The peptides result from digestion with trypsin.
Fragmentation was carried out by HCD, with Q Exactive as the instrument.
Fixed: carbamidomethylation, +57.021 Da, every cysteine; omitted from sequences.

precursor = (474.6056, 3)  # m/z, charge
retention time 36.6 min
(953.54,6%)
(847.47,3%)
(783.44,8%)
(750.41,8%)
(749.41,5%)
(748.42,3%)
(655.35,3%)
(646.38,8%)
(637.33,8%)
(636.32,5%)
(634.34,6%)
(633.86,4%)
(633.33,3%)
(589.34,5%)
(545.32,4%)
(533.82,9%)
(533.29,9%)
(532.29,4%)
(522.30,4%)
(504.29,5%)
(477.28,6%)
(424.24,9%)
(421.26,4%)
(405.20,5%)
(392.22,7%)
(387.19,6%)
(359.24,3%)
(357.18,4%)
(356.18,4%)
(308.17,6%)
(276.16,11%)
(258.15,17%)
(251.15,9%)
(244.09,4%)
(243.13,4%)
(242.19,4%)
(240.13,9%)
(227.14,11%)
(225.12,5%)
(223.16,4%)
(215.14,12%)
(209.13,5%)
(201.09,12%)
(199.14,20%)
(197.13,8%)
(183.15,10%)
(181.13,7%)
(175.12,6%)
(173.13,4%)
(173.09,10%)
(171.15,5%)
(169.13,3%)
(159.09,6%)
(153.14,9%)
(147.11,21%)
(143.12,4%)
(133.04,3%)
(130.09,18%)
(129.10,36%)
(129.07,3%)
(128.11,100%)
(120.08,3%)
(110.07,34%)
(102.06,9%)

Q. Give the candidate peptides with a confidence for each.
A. [+42.0106]-LAELGLHLKEEK
Estimated confidence: probable, 85%
Also possible: nothing close

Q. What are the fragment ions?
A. {"147.11": "y1", "276.16": "y2", "405.20": "y3", "533.29": "y4", "646.38": "y5", "783.44": "y6", "392.22": "y6++", "953.54": "y8", "477.28": "y8++", "533.82": "y9++", "633.86": "y11++", "227.14": "b2", "356.18": "b3", "129.10": "y1-H2O", "130.09": "y1-NH3", "258.15": "y2-H2O", "387.19": "y3-H2O", "589.34": "y10-H2O++", "209.13": "b2-H2O", "128.11": "a1", "199.14": "a2", "173.09": "int AE-CO", "201.09": "int AE", "215.14": "int EL-CO", "223.16": "int LH-CO", "225.12": "int EL-H2O", "242.19": "int LK", "243.13": "int EL", "251.15": "int LH", "308.17": "int GLH", "102.06": "imm(E)", "110.07": "imm(H)"}